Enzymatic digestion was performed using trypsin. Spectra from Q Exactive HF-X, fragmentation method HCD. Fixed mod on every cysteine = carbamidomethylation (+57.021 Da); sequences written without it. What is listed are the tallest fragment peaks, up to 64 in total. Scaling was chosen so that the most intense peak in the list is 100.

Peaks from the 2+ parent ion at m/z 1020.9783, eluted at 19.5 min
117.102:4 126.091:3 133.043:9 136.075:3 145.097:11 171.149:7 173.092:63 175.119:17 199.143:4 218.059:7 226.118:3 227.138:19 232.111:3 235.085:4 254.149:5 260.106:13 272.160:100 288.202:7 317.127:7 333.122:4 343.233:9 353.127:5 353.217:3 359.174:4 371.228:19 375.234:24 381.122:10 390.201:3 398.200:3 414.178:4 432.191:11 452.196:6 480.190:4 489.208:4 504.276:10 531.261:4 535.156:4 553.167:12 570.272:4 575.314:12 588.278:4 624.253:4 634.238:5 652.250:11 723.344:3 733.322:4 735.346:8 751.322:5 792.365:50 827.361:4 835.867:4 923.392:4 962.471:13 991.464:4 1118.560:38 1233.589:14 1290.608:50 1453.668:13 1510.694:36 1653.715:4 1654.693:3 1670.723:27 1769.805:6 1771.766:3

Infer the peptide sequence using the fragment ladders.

The precursor's neutral mass is 2039.942 Da, given m/z 1020.9783 and charge 2+.

y series read C-terminus first; origin at water plus a proton (19.018):
y1 175.119: +156.101 = R
y2 288.202: +113.083 = L/I
y3 375.234: +87.032 = S
y4 504.276: +129.042 = E
y5 575.314: +71.038 = A
y6 735.346: +160.032 = C(+57.02)
y7 792.365: +57.019 = G
y 962.471: +170.106 = a gap consistent with A + V, or G + L/I
y 1118.560: +156.089 = a gap consistent with R, or G + V
y 1233.589: +115.029 = D
y 1290.608: +57.019 = G
y 1453.668: +163.060 = Y
y 1510.694: +57.026 = G
y 1670.723: +160.029 = C(+57.02)
y 1769.805: +99.082 = V
Step from the final y ion to the whole peptide (MH+): 271.14 = a gap consistent with D + R

b series read N-terminus first; origin at a proton (1.007):
b2 173.092: +172.085 = a gap consistent with A + T
b3 272.160: +99.068 = V
b4 371.228: +99.068 = V
b5 531.261: +160.033 = C(+57.02)
b6 588.278: +57.017 = G
b 923.392: +335.114 = a gap, not read here

Putting the steps together: [gap 172.085]VVCGYGD[gap 156.089][gap 170.106]GCAESLR. This is not a full sequence. L = Leu or Ile.

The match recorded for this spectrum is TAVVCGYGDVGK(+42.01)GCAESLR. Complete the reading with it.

- TA: calculated 172.085, observed 172.085
- VG: calculated 156.090, observed 156.089
- K(+42.01): calculated 170.106, observed 170.106
Its calculated mass is 2039.940 Da, and the precursor gives 2039.942.

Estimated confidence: 99%
Annotated peaks: 126.091 is imm(K(ac)-NH3); 133.043 is imm(C(cam)); 136.075 is imm(Y); 145.097 is a(2)+; 171.149 is VV-CO internal; 173.092 is b(2)+; 175.119 is y(1)+; 199.143 is VV internal; 218.059 is CG internal; 232.111 is VC-CO internal; 254.149 is b(3)-H2O+; 260.106 is VC internal; 272.160 is b(3)+; 288.202 is y(2)+; 317.127 is VCG internal; 343.233 is a(4)+; 353.217 is b(4)-H2O+; 359.174 is VVC internal; 371.228 is b(4)+; 375.234 is y(3)+; 381.122 is CGY internal; 480.190 is VCGY internal; 504.276 is y(4)+; 531.261 is b(5)+; 570.272 is b(6)-H2O+; 575.314 is y(5)+; 588.278 is b(6)+; 735.346 is y(6)+; 792.365 is y(7)+; 835.867 is y(15)++; 923.392 is b(9)+; 962.471 is y(8)+; 1118.560 is y(10)+; 1233.589 is y(11)+; 1290.608 is y(12)+; 1453.668 is y(13)+; 1510.694 is y(14)+; 1670.723 is y(15)+; 1769.805 is y(16)+